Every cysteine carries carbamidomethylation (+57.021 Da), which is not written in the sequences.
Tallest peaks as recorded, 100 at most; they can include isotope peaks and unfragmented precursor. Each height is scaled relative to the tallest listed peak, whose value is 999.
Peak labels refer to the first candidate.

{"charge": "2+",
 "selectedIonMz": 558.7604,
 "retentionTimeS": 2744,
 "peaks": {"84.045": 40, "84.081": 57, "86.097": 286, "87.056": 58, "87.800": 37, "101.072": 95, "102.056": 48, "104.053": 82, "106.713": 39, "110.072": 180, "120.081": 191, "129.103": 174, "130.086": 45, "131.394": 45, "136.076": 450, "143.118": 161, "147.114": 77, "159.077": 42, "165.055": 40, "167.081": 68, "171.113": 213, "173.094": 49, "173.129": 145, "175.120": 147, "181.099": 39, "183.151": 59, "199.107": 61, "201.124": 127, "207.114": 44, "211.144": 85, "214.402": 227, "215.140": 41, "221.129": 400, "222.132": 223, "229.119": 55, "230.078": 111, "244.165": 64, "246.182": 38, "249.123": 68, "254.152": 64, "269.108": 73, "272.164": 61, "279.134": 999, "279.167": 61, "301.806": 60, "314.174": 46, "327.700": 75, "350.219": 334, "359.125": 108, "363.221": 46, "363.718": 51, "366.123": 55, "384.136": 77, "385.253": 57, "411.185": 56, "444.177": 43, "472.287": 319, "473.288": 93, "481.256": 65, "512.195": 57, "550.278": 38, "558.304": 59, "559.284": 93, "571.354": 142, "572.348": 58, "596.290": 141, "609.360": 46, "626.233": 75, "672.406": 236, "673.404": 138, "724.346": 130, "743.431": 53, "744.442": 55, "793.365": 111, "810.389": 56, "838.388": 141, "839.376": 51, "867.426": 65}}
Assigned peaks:
279.134 → y2
136.076 → imm(Y)
350.219 → b3
86.097 → imm(L/I)
110.072 → imm(H)
838.388 → b7
596.290 → b5
724.346 → b6
101.072 → imm(Q)
104.053 → imm(M)
384.136 → int(HMD)
481.256 → b4
87.056 → imm(N)
512.195 → int(HMDQ)
411.185 → b7-NH3^2
810.389 → a7
84.045 → imm(Q-NH3)
Matches:
#1 VLHMDQNPY	0.95
Elemental formula: C49H73N13O15S
Monoisotopic mass: 1115.5070 Da
Precursor mass error: -0.7 ppm
Backbone bonds with an ion: 5 of 8
Source protein: Rab GDP dissociation inhibitor beta (Gdi2, Q61598)
Organism: Mus musculus
Observed mass: 1115.506 Da

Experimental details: Species listed for the study: Bos taurus and Mus musculus. Experimental condition: material: retina serial section; section number: 4. Proteolytic enzyme: trypsin. The spectra come from Q Exactive HF, and fragmentation was by HCD.